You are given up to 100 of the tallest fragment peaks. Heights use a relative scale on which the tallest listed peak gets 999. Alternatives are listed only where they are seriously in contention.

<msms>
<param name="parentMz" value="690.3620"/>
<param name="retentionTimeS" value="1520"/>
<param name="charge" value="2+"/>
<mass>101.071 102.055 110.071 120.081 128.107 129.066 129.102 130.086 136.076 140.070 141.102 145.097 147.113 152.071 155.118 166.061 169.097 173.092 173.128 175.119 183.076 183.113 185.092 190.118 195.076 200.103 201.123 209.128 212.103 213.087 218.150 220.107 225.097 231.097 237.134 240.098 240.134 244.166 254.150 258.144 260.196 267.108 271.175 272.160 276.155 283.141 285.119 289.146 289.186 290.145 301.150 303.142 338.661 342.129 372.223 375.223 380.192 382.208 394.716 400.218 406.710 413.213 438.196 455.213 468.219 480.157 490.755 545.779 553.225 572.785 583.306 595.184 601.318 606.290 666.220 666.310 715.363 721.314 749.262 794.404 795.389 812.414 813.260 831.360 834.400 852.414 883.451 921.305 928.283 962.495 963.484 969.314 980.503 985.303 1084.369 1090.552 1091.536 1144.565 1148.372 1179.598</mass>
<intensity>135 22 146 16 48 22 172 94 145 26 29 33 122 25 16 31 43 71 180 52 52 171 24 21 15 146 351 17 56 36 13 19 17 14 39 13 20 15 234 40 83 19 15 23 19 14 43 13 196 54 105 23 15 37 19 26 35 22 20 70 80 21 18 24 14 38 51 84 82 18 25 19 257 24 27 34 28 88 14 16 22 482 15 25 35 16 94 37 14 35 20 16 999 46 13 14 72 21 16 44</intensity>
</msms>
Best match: VTAQPAPNPEDLK
Probability correct: 99%
Molecular formula: C60H98N16O21
Calculated monoisotopic mass: 1378.7092 Da
Error: +0.1 ppm
Explained intensity: 73%
Taxon: Bos taurus
Measured neutral mass: 1378.709 Da
Peak annotations: {"y(9)": 980.503, "y(7)": 812.414, "b(2)": 201.123, "y(5)": 601.318, "b(3)-H2O": 254.150, "a(2)": 173.128, "y(1)-H2O": 129.102, "b(2)-H2O": 183.113, "int AQ": 200.103, "imm. Q": 101.071, "y(1)": 147.113, "int TAQ": 301.150, "y(8)": 883.451, "y(1)-NH3": 130.086, "y(10)-H2O²⁺": 545.779, "y(2)": 260.196, "int PNPED": 553.225, "y(7)²⁺": 406.710, "y(10)-NH3": 1091.536, "int TA": 173.092, "b(4)": 400.218, "int PN": 212.103, "y(9)²⁺": 490.755, "y(11)": 1179.598, "int PA": 169.097, "int PED": 342.129, "int PAPN": 380.192, "y(9)-H2O": 962.495, "int PNPEDL": 666.310, "int TA-CO": 145.097, "int PA-CO": 141.102, "y(6)": 715.363, "y(3)": 375.223, "y(5)-H2O": 583.306, "int PAPNPE": 606.290, "int PEDL": 455.213, "b(3)": 272.160, "imm. E": 102.055, "y(7)-NH3": 795.389, "b(4)-H2O": 382.208, "y(9)-NH3": 963.484, "a(4)": 372.223, "int PNPE": 438.196, "y(7)-H2O": 794.404, "a(3)": 244.166, "int APN": 283.141, "y(10)-H2O": 1090.552}

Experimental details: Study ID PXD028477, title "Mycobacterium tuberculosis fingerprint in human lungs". Species in the dataset: Homo sapiens and Mycobacterium tuberculosis H37Rv. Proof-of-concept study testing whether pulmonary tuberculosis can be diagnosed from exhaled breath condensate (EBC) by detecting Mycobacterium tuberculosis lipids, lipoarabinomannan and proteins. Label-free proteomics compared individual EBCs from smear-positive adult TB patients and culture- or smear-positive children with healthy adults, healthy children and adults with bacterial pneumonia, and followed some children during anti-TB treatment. Recorded for this sample: material: exhaled breath condensate; extract: total protein, trypsin digest. Protease for the digest: trypsin. Note that the instrument was Q Exactive HF-X.